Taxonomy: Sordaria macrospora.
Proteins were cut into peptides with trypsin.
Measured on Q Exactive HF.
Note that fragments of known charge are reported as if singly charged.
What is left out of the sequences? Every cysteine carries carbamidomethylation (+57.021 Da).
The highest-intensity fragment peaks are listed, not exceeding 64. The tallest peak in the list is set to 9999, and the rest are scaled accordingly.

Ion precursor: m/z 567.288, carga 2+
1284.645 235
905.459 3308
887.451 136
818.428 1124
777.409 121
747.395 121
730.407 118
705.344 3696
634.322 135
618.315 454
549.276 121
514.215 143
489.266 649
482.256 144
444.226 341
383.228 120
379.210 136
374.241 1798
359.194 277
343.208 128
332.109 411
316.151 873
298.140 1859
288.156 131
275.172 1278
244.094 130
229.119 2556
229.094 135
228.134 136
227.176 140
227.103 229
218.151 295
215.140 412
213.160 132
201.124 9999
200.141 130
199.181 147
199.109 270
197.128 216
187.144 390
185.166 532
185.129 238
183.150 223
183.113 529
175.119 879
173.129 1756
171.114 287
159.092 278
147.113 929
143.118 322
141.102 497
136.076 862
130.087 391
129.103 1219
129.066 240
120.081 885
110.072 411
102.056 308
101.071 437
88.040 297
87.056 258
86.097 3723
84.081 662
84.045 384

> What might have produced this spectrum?
1. DLSLSEDVGAK [0.99]

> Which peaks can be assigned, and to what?
147.113  y1
218.151  y2
275.172  y3
374.241  y4
489.266  y5
618.315  y6
705.344  y7
818.428  y8
905.459  y9
229.119  b2
316.151  b3
129.103  y1-H2O
130.087  y1-NH3
200.141  y2-H2O
887.451  y9-H2O
444.226  y9-H2O^2
298.140  b3-H2O
88.040  a1
201.124  a2
288.156  a3
101.071  GA-CO internal
129.066  GA internal
228.134  VGA internal
332.109  SED internal
84.045  immonium E-H2O
84.081  immonium K-NH3
86.097  immonium L/I
102.056  immonium E

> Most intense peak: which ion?
At m/z 201.124 the ion is a2, which denotes the first 2 residues (DL), charge 1+, minus CO.

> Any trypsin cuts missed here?
Missed cleavages: none.

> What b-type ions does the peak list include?
b2 and b3.

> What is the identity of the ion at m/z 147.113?
That peak, m/z 147.113, is y1: the last residue (K), charge 1+.